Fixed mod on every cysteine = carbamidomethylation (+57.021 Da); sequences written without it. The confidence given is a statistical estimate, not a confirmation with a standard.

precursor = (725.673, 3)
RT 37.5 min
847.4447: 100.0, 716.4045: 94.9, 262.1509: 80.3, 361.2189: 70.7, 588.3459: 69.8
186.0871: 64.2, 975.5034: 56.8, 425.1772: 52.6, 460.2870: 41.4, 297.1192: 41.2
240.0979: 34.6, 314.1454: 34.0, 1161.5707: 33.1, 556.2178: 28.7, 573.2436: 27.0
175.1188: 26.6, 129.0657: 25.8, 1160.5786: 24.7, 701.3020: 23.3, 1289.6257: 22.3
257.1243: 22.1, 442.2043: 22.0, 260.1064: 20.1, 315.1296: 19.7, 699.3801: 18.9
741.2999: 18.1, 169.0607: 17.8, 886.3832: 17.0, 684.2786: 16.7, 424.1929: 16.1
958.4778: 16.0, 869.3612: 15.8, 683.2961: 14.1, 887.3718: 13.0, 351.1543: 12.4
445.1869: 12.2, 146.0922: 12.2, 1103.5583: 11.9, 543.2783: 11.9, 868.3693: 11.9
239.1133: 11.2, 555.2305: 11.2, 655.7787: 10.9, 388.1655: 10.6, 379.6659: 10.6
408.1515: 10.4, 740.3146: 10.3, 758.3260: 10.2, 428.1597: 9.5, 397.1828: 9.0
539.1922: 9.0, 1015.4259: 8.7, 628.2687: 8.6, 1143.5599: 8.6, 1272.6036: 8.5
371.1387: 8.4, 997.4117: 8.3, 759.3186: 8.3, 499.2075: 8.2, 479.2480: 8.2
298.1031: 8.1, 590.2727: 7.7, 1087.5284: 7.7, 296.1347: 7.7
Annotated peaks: y1 = 175.1188, int QG = 186.0871, b2-H2O = 239.1133, b2-NH3 = 240.0979, b2 = 257.1243, int QM = 260.1064, y2 = 262.1509, b3-H2O = 296.1347, b3-NH3 = 297.1192, b3 = 314.1454, int GQQ(+0.98) = 315.1296, y3 = 361.2189, int QMQ = 388.1655, b4-H2O = 424.1929, b4-NH3 = 425.1772, b4 = 442.2043, int QGQM = 445.1869, y4 = 460.2870, y8-H2O^2 = 479.2480, y9-H2O^2 = 543.2783, b5-H2O = 555.2305, b5-NH3 = 556.2178, b5 = 573.2436, y5 = 588.3459, b6-H2O = 683.2961, b6-NH3 = 684.2786, y6-NH3 = 699.3801, b6 = 701.3020, y6 = 716.4045, b7-H2O = 740.3146, b7-NH3 = 741.2999, b7 = 758.3260, y7 = 847.4447, b8-H2O = 868.3693, b8-NH3 = 869.3612, b8 = 886.3832, y8-NH3 = 958.4778, y8 = 975.5034, b9-H2O = 997.4117, b9 = 1015.4259, y9 = 1103.5583, y10-NH3 = 1143.5599, y10 = 1160.5786, y11-NH3 = 1272.6036, y11 = 1289.6257
Peptide candidates:
1. QQGQMQGQQ(+0.98)GQQMQQVVSR | 0.95
Chemical formula: C85H143N31O32S2 | Monoisotopic mass: 2173.9957 Da | Share of listed intensity explained: 85% | Bond coverage: 17 of 18 | Organism: Brassica napus

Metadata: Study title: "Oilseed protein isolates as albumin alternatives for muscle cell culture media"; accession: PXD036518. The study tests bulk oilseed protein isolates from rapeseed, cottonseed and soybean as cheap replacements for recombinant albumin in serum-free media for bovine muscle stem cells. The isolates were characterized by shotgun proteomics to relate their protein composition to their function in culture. Experimental condition: organism: Brassica napus; material: rapeseed protein isolate; extract: alkaline extraction, acid precipitation, soluble at pH 7.2, ultrafiltration 3 kDa. Cleaved with trypsin. Setup: Orbitrap Exploris 480, HCD.